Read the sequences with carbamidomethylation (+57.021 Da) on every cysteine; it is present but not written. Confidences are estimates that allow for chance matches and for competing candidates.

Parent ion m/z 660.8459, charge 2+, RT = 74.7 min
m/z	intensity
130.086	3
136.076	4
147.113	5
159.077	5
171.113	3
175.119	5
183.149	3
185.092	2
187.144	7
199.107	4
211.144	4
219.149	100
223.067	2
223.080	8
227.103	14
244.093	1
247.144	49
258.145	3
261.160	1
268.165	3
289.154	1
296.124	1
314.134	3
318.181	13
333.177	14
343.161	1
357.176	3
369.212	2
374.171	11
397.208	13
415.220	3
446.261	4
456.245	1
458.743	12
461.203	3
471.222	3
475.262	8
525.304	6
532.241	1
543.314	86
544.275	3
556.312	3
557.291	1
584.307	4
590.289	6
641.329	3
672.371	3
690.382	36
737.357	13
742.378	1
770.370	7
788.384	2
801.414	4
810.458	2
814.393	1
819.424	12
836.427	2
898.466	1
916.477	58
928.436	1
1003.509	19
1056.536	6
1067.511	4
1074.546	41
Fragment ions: 147.113 = y1 +K, 333.177 = y3 +GE, 446.261 = y4 +L, 543.314 = y5 +P, 690.382 = y6 +F, 819.424 = y7 +E, 916.477 = y8 +P, 458.743 = y8^2, 1003.509 = y9 +S, 1074.546 = y10 +A, 247.144 = b2 +FV, 318.181 = b3 +A, 130.086 = y1-NH3, 258.145 = y2-H2O, 525.304 = y5-H2O, 672.371 = y6-H2O, 801.414 = y7-H2O, 898.466 = y8-H2O, 1056.536 = y10-H2O, 219.149 = a2, 159.077 = AS internal, 171.113 = VA internal, 183.149 = PL-CO internal, 185.092 = SP internal, 199.107 = PE-CO internal, 211.144 = PL internal, 227.103 = PE internal, 268.165 = PLG internal, 296.124 = SPE-H2O internal, 314.134 = SPE internal, 374.171 = PEF internal, 397.208 = PLGE internal, 461.203 = SPEF internal, 471.222 = PEFP internal, 584.307 = PEFPL internal, 641.329 = PEFPLG internal
Peptide: FVASPEFPLGEK (almost certain, 99%)
Theoretical neutral mass: 1319.6762 Da | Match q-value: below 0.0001 | Protein match: Serine hydroxymethyltransferase (KK1_017457, A0A151T787) | Residues: 493-504 | Taxon: Cajanus cajan | Precursor neutral mass: 1319.677 Da
Probable co-eluting peptide: TIDQVQEVGSSVFDTAQR/3 at m/z 660.66, with 175.119 = y1, 475.262 = y4, 557.291 = b5, 590.289 = y5, 737.357 = y6, 814.393 = b7, 836.427 = y7, 1067.511 = y10

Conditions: Source species: Cajanus cajan. Sample details: material: leaf. Proteins were cut into peptides with trypsin. Source instrument: Q Exactive HF.